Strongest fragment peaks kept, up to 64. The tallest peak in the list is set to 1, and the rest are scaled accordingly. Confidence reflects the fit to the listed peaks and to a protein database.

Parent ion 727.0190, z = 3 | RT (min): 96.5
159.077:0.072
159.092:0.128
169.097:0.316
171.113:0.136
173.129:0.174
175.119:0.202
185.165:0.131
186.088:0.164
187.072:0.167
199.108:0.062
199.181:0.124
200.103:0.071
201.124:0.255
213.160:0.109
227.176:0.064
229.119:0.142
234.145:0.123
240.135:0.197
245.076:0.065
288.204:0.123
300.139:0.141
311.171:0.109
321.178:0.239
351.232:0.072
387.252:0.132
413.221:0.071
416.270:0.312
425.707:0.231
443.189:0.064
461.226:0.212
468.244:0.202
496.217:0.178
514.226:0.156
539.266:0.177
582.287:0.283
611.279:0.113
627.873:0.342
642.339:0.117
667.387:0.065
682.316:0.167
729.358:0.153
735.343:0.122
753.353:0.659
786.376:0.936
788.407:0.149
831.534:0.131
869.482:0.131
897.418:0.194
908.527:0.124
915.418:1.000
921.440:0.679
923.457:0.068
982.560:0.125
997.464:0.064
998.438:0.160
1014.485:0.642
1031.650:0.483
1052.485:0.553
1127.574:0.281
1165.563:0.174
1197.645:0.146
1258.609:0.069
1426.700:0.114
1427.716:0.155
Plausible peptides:
- AAGEGGAPAAPAMLVEGFNFSSK, 99%
Modified residues: none | Molecular formula: C96H147N25O31S | Monoisotopic mass: 2178.0416 Da | Error: -2.9 ppm
Ion assignments:
  234.145 y2
  321.178 y3
  468.244 y4
  582.287 y5
  729.358 y6
  786.376 y7
  915.418 y8
  1014.485 y9
  1127.574 y10
  1258.609 y11
  1426.700 y13
  200.103 b3
  443.189 b6
  514.226 b7
  611.279 b8
  682.316 b9
  753.353 b10
  921.440 b12
  1052.485 b13
  1165.563 b14
  897.418 y8-H2O
  997.464 y9-NH3
  496.217 b7-H2O
  735.343 b10-H2O
  159.077 internal GE-CO
  169.097 internal AP
  185.165 internal LV-CO
  186.088 internal GGA
  187.072 internal GE
  201.124 internal VE-CO
  213.160 internal LV
  229.119 internal VE
  240.135 internal APA
  300.139 internal PAM
  311.171 internal APAA
  413.221 internal PAML
  539.266 internal PAAPAM

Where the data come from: The sample is from Methylocystis hydrogenophila. Sample details: strain: SC2; material: cells. Protease: trypsin. Measurements were performed with Q Exactive as the instrument.